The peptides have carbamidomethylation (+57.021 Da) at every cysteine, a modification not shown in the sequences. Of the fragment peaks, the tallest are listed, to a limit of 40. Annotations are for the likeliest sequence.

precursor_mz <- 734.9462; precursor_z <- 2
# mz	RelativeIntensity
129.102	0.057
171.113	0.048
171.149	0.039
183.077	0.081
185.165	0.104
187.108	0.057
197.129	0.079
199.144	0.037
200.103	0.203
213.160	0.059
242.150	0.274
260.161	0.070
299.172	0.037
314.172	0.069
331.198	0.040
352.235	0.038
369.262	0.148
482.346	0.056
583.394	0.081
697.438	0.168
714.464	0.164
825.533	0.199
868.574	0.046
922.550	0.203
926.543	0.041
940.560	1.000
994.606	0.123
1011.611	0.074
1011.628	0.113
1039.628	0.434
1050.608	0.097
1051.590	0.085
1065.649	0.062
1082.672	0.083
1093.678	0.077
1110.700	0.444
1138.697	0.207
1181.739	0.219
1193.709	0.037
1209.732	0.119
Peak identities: 260.161 is y2 | 331.198 is y3 | 213.160 is b2 | 369.262 is b3 | 482.346 is b4 | 583.394 is b5 | 697.438 is b6 | 825.533 is b7 | 940.560 is b8 | 1039.628 is b9 | 1138.697 is b10 | 1209.732 is b11 | 242.150 is y2-H2O | 314.172 is y3-NH3 | 352.235 is b3-NH3 | 922.550 is b8-H2O | 185.165 is a2 | 1011.628 is a9 | 1110.700 is a10 | 1181.739 is a11 | 171.113 is int. VA | 171.149 is int. VV-CO | 199.144 is int. VV | 200.103 is int. AQ | 299.172 is int. VAQ
Top hit: IVRITNKDVVAQL 99%
Modified residues: none | Molecular formula: C65H117N19O19 | Calculated monoisotopic mass: 1467.8773 Da | Error: +0.4 ppm | Explained intensity: 79% | Backbone bonds with an ion: 10 of 12 | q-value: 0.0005 | Organism: Caenorhabditis elegans | Observed mass: 1467.878 Da | Order taken from the database: I1-V2, Q12-L13

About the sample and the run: Organism(s): Caenorhabditis elegans. Conditions of this sample: strain: syp-4::ha(ie29); gfp::cosa-1(meIs8); genotype: HA-tagged SYP-4, GFP-tagged COSA-1; material: meiotic nuclei from germline; time: young adult (48 hours after L1); medium: peptone-enriched nematode growth medium with E. coli OP50; treatment: bait: anti-HA antibody (SYP-4::HA); extract: anti-HA immunoprecipitation, in-gel digestion. Digestion was done with chymotrypsin.